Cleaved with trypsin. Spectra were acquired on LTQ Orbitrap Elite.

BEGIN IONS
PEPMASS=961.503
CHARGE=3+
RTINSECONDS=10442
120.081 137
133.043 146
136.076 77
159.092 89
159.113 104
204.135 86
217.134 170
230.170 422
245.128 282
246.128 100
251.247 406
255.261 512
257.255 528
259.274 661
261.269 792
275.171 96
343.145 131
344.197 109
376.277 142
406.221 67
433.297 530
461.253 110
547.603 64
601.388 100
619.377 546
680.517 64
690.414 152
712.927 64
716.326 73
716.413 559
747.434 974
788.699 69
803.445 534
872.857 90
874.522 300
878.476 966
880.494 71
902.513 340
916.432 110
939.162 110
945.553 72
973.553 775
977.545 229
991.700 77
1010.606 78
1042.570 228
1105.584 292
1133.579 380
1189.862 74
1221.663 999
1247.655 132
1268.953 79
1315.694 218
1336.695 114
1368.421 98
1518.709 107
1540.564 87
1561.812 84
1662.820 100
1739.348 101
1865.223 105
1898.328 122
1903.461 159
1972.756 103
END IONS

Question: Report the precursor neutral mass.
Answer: The value is 2881.487 Da, the product of (m/z − 1.00728) and 3.

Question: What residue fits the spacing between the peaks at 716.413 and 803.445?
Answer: The gap is 87.032, which matches serine (S), residue mass 87.032.

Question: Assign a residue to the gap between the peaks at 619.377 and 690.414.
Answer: The separation is 71.037, consistent with alanine (A) at residue mass 71.037.

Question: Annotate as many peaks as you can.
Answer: 1221.663 y(9), 747.434 y(5), 878.476 y(6), 973.553 b(8), 716.413 b(5), 619.377 y(3), 803.445 b(6), 433.297 y(2), 230.170 tag ion, 1133.579 b(9), 902.513 b(7), 874.522 a(7), 1105.584 a(9), 245.128 int. PF, 977.545 y(7), 1315.694 b(11)-H2O, 217.134 int. PF-CO, 690.414 y(4), 133.043 imm(C(cam)), 376.277 y(1), 120.081 imm(F), 1336.695 y(10), 344.197 int. PFV, 601.388 b(4), 159.092 imm(W), 945.553 a(8)

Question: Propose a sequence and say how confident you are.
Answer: SK(tmt)GVDSVAC(cam)ISVNDPFVMGAWGK(tmt) - 0.99